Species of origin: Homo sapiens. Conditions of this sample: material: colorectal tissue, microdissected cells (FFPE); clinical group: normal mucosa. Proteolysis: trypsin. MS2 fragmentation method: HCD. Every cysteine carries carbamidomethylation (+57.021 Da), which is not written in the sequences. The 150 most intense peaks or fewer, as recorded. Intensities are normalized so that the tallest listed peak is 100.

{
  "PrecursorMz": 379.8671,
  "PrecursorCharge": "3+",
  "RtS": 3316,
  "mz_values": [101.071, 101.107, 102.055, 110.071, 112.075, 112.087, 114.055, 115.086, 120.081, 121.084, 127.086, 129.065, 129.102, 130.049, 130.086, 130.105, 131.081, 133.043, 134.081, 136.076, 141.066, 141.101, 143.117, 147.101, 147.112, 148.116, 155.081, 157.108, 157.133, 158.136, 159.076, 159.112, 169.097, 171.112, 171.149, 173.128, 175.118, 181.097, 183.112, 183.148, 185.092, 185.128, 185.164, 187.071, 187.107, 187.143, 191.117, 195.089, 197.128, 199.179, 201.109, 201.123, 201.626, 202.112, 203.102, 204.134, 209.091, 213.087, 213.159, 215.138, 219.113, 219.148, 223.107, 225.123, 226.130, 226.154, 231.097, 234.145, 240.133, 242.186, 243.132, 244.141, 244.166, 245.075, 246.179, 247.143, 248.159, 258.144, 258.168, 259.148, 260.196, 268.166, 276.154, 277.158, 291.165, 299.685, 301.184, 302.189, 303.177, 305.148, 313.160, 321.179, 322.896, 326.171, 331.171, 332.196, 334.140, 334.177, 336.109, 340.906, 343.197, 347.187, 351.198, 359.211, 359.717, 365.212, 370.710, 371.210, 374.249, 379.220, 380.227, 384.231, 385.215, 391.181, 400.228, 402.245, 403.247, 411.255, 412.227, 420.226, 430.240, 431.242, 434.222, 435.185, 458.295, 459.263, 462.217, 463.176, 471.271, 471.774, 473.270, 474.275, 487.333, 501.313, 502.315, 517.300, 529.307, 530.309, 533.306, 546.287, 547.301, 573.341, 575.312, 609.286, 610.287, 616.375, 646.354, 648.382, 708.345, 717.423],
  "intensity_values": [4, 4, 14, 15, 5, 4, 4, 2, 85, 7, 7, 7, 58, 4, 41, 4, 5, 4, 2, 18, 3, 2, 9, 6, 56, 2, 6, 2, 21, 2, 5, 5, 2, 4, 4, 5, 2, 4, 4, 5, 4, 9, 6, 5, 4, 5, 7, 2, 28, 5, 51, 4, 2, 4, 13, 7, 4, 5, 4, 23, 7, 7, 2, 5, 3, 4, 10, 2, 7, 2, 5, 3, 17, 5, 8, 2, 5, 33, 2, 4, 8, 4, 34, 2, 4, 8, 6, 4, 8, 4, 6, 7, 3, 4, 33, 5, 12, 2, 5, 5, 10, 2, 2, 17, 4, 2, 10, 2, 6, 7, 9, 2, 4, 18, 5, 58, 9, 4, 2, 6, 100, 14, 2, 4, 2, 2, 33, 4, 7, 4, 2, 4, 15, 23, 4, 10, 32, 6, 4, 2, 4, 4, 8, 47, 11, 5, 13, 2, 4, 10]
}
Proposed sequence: RSSVVFADEK
Confidence in the match: near certain
Modifications: none | Chemical formula: C49H80N14O17 | Monoisotopic mass: 1136.5826 Da | Precursor mass error: -2.7 ppm | Intensity explained: 55% | Cleavages seen: 8 of 9 | Taxon: Homo sapiens | Measured neutral mass: 1136.579 Da
Peak labels: Imm-K at 101.11, Imm-E at 102.06, Imm-R-NH3 at 112.09, Imm-F at 120.08, Imm-F M+1 at 121.08, y1-H2O at 129.10, y1-NH3 at 130.09, y1-H2O M+1 at 130.11, y1 at 147.11, y1 M+1 at 148.12, internal AD-CO at 159.08, internal SV-CO at 159.11, internal SV-H2O at 169.10, internal AD at 187.07, internal SV at 187.11, internal FA-CO at 191.12, internal FA at 219.11, internal VF-CO at 219.15, b2-H2O at 226.13, b2 at 244.14, internal DE at 245.08, internal VF at 247.14, y2-H2O at 258.14, y2-H2O M+1 at 259.15, y2 at 276.15, y2 M+1 at 277.16, a3 at 303.18, y5²⁺ at 305.15, b3-H2O at 313.16, b3 at 331.17, internal FAD at 334.14, y3 at 391.18, a4 at 402.25, a4 M+1 at 403.25, b4-H2O at 412.23, b4 at 430.24, b4 M+1 at 431.24, y4 at 462.22, a5 at 501.31, a5 M+1 at 502.32, b5 at 529.31, b5 M+1 at 530.31, y5 at 609.29, y5 M+1 at 610.29